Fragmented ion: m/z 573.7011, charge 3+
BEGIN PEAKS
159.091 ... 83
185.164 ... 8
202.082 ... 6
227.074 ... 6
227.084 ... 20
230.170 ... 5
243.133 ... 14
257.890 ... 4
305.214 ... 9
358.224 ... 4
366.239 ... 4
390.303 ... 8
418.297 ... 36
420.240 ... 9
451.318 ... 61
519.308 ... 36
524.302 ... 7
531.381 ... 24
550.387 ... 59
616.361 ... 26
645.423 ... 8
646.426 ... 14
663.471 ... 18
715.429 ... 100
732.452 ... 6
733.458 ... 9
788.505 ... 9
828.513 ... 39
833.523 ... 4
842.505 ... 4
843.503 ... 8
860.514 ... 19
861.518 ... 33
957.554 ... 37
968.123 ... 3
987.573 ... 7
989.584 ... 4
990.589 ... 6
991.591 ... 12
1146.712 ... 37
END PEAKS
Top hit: [TMTpro]-DVPVIEVLVK[TMTpro] (0.99)
Mods: a TMTpro tag on the N-terminus and a TMTpro tag on K10
Precursor error: -1.4 ppm
Share of listed intensity explained: 51%
Ions assigned: 243.133 -> int IE, 305.214 -> tag ion, 420.240 -> b1, 451.318 -> y1, 519.308 -> b2, 550.387 -> y2, 616.361 -> b3, 663.471 -> y3, 715.429 -> b4, 828.513 -> b5, 957.554 -> b6

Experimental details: Digestion enzyme: trypsin. Instrument = Orbitrap Exploris 480. Note that fragments of known charge are reported as if singly charged.